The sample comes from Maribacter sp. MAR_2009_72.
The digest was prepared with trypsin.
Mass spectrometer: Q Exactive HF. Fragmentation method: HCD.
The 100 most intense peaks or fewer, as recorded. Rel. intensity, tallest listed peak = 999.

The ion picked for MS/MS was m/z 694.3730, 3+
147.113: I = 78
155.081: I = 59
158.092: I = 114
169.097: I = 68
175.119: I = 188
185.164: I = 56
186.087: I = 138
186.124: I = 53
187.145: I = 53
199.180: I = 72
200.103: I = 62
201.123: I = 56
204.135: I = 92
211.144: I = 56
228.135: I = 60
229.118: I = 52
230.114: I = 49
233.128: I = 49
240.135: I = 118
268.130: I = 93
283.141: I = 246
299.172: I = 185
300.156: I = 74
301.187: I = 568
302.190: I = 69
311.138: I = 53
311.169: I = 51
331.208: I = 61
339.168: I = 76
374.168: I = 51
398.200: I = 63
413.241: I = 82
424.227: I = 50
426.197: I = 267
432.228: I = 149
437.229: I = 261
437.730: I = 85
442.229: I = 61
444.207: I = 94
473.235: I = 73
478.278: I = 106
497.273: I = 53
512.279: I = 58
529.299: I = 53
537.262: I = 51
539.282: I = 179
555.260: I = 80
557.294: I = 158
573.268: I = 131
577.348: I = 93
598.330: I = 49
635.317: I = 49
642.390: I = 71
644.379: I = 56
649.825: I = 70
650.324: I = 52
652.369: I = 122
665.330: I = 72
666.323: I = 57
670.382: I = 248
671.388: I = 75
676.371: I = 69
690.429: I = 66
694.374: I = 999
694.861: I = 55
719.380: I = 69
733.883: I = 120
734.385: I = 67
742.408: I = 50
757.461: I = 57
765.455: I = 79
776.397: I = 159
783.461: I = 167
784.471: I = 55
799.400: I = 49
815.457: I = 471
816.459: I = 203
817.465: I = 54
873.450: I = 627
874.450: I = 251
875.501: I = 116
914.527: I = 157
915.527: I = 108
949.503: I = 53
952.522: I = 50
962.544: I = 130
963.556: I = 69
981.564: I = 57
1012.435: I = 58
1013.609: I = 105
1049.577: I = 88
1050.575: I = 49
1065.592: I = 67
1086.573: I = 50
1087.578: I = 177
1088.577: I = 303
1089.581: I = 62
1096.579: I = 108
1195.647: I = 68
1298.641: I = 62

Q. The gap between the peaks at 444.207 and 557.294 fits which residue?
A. A gap of 113.087 fits leucine or isoleucine (L/I), residue mass 113.084.

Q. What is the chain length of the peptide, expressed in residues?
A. A total of 21 residues.

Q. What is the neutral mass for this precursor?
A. 2080.097 Da = 3 × (m/z − 1.00728).

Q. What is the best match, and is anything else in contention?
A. SGIGEIIIPANE[Methyl]PGSSIMPGK
Est. probability: 0.90

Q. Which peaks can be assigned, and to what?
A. 147.113 (y1) | 186.124 (y2-H2O) | 204.135 (y2) | 228.135 (internal GIG) | 240.135 (b3-H2O) | 283.141 (internal PAN) | 300.156 (internal IGE) | 301.187 (y3) | 302.190 (y3 13C) | 413.241 (internal IGEI) | 426.197 (b5-H2O) | 432.228 (y4) | 437.229 (y9^2+) | 437.730 (y9^2+ 13C) | 442.229 (internal PGSSI) | 444.207 (b5) | 529.299 (a6) | 539.282 (b6-H2O) | 557.294 (b6) | 573.268 (internal PGSSIM) | 649.825 (y13^2+) | 650.324 (y13^2+ 13C) | 652.369 (b7-H2O) | 670.382 (b7) | 671.388 (b7 13C) | 694.374 (precursor^3+) | 719.380 (y7) | 765.455 (b8-H2O) | 776.397 (y8) | 783.461 (b8) | 784.471 (b8 13C) | 873.450 (y9) | 874.450 (y9 13C) | 1065.592 (b11) | 1298.641 (y13)

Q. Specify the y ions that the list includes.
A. y1, y2, y3, y4, y7, y8, y9 and y13.